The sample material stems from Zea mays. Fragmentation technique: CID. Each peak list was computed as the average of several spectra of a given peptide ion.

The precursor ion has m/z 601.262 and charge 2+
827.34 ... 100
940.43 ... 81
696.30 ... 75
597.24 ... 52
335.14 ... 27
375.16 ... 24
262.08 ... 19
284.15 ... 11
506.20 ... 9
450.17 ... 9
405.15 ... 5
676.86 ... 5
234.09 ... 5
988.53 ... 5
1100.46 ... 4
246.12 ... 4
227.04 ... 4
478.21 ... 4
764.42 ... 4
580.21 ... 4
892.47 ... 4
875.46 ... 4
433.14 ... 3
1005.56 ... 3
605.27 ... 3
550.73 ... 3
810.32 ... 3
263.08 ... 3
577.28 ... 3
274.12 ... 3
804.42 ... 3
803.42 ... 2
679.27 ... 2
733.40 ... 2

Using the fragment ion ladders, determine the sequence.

The precursor has m/z 601.262 and charge 2+, which gives a neutral mass of 1200.509 Da.

Starting from water plus a proton (19.018), the y series reads from the C-terminus:
y(n) 335.14: +316.12 = an unresolved gap
y(n) 450.17: +115.03 = D
y(n) 597.24: +147.07 = F
y(n) 696.30: +99.06 = V
y(n) 827.34: +131.04 = M
y(n) 940.43: +113.09 = L/I
y(n) 1100.46: +160.03 = maybe C + G; order not shown
Remainder from the last y ion to MH+: 101.06 = T

b ions, from the N-terminus, starting at a proton (1.007):
b2 262.08: +261.07 = maybe M(+15.99) + N; order not shown
b3 375.16: +113.08 = L/I
b4 506.20: +131.04 = M
b5 605.27: +99.07 = V

That gives T[160.03 Da]LMVFD[316.12 Da]; these steps do not settle the rest. Each L may be isoleucine.

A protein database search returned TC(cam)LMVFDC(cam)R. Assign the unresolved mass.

160.03 Da is C(cam), whose residues add up to 160.031.
316.12 Da is C(cam)R, whose residues add up to 316.132.
The peptide's calculated mass is 1200.509 Da.

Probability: 0.99
Peak labels: a2 234.09; int. C(cam)L-CO 246.12; b2 262.08; b2 iso1 263.08; int. C(cam)L 274.12; y2 335.14; b3 375.16; int. C(cam)LM 405.15; y3-NH3 433.14; y3 450.17; a4 478.21; b4 506.20; y8++ 550.73; a5 577.28; y4-NH3 580.21; y4 597.24; b5 605.27; y5-NH3 679.27; y5 696.30; y6-NH3 810.32; y6 827.34; y7 940.43; y8 1100.46